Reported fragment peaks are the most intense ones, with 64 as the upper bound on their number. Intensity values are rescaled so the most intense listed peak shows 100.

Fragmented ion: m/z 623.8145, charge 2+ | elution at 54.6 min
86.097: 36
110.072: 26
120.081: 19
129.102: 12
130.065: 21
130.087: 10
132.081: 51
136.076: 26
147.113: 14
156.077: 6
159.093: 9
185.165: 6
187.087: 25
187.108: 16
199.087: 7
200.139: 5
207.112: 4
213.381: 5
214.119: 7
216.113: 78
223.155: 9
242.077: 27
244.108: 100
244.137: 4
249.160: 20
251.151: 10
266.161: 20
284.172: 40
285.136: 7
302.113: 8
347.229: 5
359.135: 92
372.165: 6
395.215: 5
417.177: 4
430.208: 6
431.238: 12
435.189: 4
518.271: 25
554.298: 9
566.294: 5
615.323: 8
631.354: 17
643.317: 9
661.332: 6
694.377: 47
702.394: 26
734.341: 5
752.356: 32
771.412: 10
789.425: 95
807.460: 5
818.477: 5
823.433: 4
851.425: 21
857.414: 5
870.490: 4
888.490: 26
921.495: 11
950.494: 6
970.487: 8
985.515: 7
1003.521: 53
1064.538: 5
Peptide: GWDVSALSFHK
Confidence in the match: 99%
Other contenders: none
Molecular formula: C58H83N15O16; Monoisotopic mass: 1245.6142 Da; Intensity explained: 64%; Order taken from the database: G1-W2
Peak assignments: 86.097 (imm L/I) | 110.072 (imm H) | 120.081 (imm F) | 129.102 (y1-H2O) | 130.087 (y1-NH3) | 147.113 (y1) | 159.093 (imm W) | 187.108 (internal VS) | 216.113 (a2) | 244.108 (b2) | 266.161 (y2-H2O) | 284.172 (y2) | 285.136 (internal FH) | 302.113 (internal WD) | 359.135 (b3) | 372.165 (internal SFH) | 395.215 (y7(2+)) | 431.238 (y3) | 518.271 (y4) | 631.354 (y5) | 702.394 (y6) | 771.412 (y7-H2O) | 789.425 (y7) | 870.490 (y8-H2O) | 888.490 (y8) | 985.515 (y9-H2O) | 1003.521 (y9)

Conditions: This sample is of Maribacter sp. MAR_2009_72 origin. The sample: strain: MAR_2009_72 (DSM 29384); material: cells; medium: HaHa_100V with 0.3 g/L casamino acids; treatment: galactose; dose: 2 g/L; time: harvest at OD600 0.25. The peptides result from digestion with trypsin. Measured on Q Exactive HF (HCD).